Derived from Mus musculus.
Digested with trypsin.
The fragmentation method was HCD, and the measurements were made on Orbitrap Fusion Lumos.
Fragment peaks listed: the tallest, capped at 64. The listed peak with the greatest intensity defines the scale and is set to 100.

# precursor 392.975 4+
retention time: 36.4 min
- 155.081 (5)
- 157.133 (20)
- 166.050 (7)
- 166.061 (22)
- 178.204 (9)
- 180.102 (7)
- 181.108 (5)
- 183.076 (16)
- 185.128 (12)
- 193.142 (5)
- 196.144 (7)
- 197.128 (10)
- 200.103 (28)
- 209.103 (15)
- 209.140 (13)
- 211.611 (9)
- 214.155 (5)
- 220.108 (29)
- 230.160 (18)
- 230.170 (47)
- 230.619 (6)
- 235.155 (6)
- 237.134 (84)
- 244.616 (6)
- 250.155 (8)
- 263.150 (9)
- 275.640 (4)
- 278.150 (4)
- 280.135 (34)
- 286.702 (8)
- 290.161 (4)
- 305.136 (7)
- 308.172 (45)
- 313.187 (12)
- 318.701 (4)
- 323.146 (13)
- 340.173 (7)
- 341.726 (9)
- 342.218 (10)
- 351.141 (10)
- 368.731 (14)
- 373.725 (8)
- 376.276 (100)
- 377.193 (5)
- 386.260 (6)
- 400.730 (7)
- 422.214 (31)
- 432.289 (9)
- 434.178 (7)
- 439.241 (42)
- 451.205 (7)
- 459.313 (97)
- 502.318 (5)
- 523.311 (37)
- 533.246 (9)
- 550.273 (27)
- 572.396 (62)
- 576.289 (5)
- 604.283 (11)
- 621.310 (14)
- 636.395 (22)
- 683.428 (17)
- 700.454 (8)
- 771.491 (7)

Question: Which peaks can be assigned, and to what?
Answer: y1 (376.276), y2-64 (459.313), b2 (237.134), y3-64 (572.396), cleaved tag (230.170), b3 (308.172), y2 (523.311), b4 (422.214), b5 (550.273), y3 (636.395), b6 (621.310), a2 (209.140), HAN internal (323.146), QAI internal (313.187), b6-17 (604.283), b5-17 (533.246), b4^2+ (211.611), y3-64^2+ (286.702), y4-64 (700.454), y5-64 (771.491), HANQ internal (451.205), y3^2+ (318.701), b3-18 (290.161), b5^2+ (275.640)

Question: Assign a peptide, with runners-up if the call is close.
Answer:
* VHANQAIAQLM[Oxidation]K[TMT6plex], 0.99

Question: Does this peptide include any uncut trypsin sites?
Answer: Zero missed sites.

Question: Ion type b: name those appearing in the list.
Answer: b2, b3, b4, b5 and b6.